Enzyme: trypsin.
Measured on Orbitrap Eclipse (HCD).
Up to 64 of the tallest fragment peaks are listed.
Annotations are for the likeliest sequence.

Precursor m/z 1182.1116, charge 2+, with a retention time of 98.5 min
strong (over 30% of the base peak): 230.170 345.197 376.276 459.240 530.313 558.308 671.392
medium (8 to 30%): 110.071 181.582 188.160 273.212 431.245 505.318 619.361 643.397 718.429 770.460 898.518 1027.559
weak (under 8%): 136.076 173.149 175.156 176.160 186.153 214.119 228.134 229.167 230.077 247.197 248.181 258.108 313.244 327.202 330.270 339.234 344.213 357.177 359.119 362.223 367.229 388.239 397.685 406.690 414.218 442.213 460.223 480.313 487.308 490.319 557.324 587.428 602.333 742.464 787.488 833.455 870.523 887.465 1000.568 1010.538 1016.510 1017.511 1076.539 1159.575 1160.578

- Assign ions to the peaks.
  [(376.28, "y1+ +K(tmt)"), (505.32, "y2+ +E"), (619.36, "y3+ +N"), (718.43, "y4+ +V"), (833.46, "y5+ +D"), (1076.54, "y7+ +NE"), (345.20, "b1+ +(tmt)-D"), (459.24, "b2+ +N"), (558.31, "b3+ +V"), (671.39, "b4+ +I"), (770.46, "b5+ +V"), (898.52, "b6+ +Q"), (1027.56, "b7+ +E"), (487.31, "y2-H2O+"), (602.33, "y3-NH3+"), (1159.58, "y8-CH4SO+"), (442.21, "b2-NH3+"), (1010.54, "b7-NH3+"), (431.25, "a2+"), (530.31, "a3+"), (643.40, "a4+"), (742.46, "a5+"), (870.52, "a6+"), (214.12, "int. NV"), (228.13, "int. VQ"), (258.11, "int. QE"), (327.20, "int. NVI"), (357.18, "int. VQE"), (359.12, "int. NED"), (230.17, "whole tag"), (1160.58, "y8-CH4SO+ 13C")]

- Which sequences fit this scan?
  1. (tmt)-DNVIVQEIM(ox)NEDVNEK(tmt) (high, 99%)

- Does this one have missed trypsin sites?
  Count: 0.

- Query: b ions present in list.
  b1, b2, b3, b4, b5, b6 and b7.

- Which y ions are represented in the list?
  y1, y2, y3, y4, y5 and y7.